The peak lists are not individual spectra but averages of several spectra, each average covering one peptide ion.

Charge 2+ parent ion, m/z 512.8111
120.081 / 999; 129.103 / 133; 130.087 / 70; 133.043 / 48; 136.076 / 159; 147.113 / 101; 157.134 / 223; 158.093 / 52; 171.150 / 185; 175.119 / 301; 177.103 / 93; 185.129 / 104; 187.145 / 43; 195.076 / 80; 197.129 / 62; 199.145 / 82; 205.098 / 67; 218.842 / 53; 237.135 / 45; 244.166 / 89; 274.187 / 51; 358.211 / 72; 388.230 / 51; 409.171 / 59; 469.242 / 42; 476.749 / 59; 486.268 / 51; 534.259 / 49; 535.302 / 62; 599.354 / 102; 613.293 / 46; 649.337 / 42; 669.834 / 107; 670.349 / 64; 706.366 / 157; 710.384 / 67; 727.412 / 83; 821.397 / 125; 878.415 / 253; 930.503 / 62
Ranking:
1. ALIQIQNPK 0.99
Theoretical neutral mass: 1023.6077 Da; Explained intensity: 25%; Cleavages seen: 7 of 8; Protein: Periplasmic serine endoprotease DegP (degP, P0C0V0); Taxon: Escherichia coli
Ion assignments:
y1: 147.11
y2: 244.17
y3: 358.21
y4: 486.27
y5: 599.35
y6: 727.41
b2: 185.13
y1-18: 129.10
y1-17: 130.09
y4-17: 469.24
y6-17: 710.38
a2: 157.13

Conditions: The biological source of the sample is Escherichia coli. Spectra were acquired by HCD fragmentation.